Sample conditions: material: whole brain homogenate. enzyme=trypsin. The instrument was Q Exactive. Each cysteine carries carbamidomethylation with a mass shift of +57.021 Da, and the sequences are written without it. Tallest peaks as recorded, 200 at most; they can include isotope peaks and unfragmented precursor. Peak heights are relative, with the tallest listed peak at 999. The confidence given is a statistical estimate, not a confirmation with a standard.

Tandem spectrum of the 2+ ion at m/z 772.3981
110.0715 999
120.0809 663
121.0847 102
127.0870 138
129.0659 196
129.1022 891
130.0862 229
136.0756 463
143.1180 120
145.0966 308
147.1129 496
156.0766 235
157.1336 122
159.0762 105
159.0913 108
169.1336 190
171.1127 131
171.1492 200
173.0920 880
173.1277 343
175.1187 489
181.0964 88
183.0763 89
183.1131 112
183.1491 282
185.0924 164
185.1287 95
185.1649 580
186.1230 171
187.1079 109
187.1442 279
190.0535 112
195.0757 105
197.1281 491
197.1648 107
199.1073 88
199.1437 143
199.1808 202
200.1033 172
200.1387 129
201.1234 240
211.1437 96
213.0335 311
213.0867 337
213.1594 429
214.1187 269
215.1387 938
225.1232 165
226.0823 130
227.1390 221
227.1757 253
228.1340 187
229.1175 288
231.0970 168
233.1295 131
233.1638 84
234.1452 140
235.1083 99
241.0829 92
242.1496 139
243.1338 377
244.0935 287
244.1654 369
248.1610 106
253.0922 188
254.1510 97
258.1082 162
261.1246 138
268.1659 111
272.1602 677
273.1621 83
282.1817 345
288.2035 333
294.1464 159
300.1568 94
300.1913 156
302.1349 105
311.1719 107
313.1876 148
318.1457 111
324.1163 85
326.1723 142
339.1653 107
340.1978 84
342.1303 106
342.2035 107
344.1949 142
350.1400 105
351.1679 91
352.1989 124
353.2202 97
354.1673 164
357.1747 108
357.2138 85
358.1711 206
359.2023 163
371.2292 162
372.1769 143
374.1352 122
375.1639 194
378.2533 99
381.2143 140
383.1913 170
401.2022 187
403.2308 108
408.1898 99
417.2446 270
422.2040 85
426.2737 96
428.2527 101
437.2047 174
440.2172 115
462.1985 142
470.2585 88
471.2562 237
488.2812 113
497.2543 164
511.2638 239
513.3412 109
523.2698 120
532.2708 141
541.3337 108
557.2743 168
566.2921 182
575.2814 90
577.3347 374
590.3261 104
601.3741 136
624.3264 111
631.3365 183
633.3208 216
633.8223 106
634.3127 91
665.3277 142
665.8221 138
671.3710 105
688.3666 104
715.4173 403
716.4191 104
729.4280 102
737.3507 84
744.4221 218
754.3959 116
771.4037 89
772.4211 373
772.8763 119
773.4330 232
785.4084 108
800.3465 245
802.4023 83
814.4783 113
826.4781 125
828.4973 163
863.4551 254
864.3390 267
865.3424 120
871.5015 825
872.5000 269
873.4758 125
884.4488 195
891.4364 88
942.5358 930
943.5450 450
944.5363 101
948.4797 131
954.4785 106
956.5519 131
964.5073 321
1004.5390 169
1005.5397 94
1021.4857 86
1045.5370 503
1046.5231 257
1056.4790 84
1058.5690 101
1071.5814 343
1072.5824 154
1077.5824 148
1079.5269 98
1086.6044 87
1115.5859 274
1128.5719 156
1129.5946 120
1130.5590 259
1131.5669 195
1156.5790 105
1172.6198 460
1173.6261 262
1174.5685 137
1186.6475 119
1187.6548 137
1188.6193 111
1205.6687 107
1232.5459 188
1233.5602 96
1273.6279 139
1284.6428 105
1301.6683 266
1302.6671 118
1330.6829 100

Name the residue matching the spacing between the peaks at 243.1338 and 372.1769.
Taking the difference yields 129.0431, in agreement with glutamate (E), residue mass 129.0426.

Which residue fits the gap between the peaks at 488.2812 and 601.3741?
Taking the difference yields 113.0929, in agreement with leucine or isoleucine (L/I), residue mass 113.0841.

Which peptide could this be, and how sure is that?
  EIETEAGVNLAELR (90%)

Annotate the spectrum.
175.1187 (y(1)), 215.1387 (a(2)), 225.1232 (b(2)-H2O), 228.1340 (internal AGV), 243.1338 (b(2)), 258.1082 (internal EAG), 288.2035 (y(2)), 302.1349 (internal TEA), 354.1673 (b(3)-H2O), 357.1747 (internal EAGV), 372.1769 (b(3)), 417.2446 (y(3)), 471.2562 (y(4)-NH3), 488.2812 (y(4)), 601.3741 (y(5)), 715.4173 (y(6)), 716.4191 (y(6) isotope), 814.4783 (y(7)), 871.5015 (y(8)), 872.5000 (y(8) isotope), 942.5358 (y(9)), 943.5450 (y(9) isotope), 1071.5814 (y(10)), 1072.5824 (y(10) isotope), 1172.6198 (y(11)), 1173.6261 (y(11) isotope), 1284.6428 (y(12)-NH3), 1301.6683 (y(12)), 1302.6671 (y(12) isotope)

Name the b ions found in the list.
b2 and b3.

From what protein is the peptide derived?
Cytochrome b-c1 complex subunit Rieske, mitochondrial (uqcrfs1, A7MCR1), residues 182 to 195.